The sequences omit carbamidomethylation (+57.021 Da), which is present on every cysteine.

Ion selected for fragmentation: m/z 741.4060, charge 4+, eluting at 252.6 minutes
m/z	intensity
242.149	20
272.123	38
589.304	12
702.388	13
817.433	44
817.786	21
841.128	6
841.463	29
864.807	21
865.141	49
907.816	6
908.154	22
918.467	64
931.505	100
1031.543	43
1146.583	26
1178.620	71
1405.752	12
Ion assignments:
242.149	b3
272.123	AEA internal
589.304	y5
702.388	y6
817.433	y7
841.128	y23^3+
864.807	y24^3+
865.141	y24^3+ isotope
907.816	y25^3+
918.467	y8
931.505	y26^3+
1031.543	y9
1178.620	y10
1405.752	y12
Peptide candidates:
  AVAEAAGGSFKDIVKLNIFLTDLSHFAK (fairly high)
Molecular formula: C137H216N34O39 | Calculated mass: 2961.5964 Da | Precursor mass error: -0.5 ppm | Intensity explained: 84% | Neutral mass: 2961.595 Da | Order not shown by the fragments: A1-V2, A6-L16, N17-I18, S24-K28

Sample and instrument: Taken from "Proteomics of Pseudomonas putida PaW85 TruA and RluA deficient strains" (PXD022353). The sample originates from Pseudomonas putida KT2440. The sample: strain: PaW85 (KT2440 isogenic); material: whole cells; genotype: truA deletion; medium: M9 glucose + casamino acids; time: mid-log phase. The protease used was trypsin. What were the spectra measured on? LTQ Orbitrap XL.